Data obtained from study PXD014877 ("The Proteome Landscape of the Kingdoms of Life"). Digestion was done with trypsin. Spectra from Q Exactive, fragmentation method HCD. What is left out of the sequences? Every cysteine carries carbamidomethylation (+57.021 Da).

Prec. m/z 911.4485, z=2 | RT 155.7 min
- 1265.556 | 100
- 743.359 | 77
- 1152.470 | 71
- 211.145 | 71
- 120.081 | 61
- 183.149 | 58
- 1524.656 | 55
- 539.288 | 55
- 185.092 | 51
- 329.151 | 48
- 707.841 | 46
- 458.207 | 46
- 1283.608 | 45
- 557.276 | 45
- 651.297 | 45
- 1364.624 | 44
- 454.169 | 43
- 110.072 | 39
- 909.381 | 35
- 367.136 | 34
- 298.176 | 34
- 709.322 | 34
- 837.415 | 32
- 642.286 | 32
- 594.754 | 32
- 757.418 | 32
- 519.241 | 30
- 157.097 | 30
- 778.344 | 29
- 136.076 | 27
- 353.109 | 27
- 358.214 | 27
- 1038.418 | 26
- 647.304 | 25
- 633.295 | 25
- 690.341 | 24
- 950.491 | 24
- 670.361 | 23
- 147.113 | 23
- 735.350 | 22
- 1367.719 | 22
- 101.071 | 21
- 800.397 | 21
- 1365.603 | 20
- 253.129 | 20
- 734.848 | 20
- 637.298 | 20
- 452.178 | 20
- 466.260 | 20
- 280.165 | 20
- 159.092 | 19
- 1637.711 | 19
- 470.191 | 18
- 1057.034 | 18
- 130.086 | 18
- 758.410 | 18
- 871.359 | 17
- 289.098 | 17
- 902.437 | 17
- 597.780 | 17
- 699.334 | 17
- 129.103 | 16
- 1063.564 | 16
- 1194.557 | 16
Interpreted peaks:
y(2)+ +FY 329.151
y(4)+ +PL 539.288
b(6)+ 709.322
b(12)+ 1283.608
b(11)-H2O+ 1194.557
b(11)-H2O++ 597.780
b(12)-H2O++ 633.295
parent-H2O++ 902.437
imm(Q) 101.071
imm(H) 110.072
imm(F) 120.081
imm(Y) 136.076
Candidates:
1) IQHSDQPSFATAPLFY - 60%
Precursor neutral mass: 1820.882 Da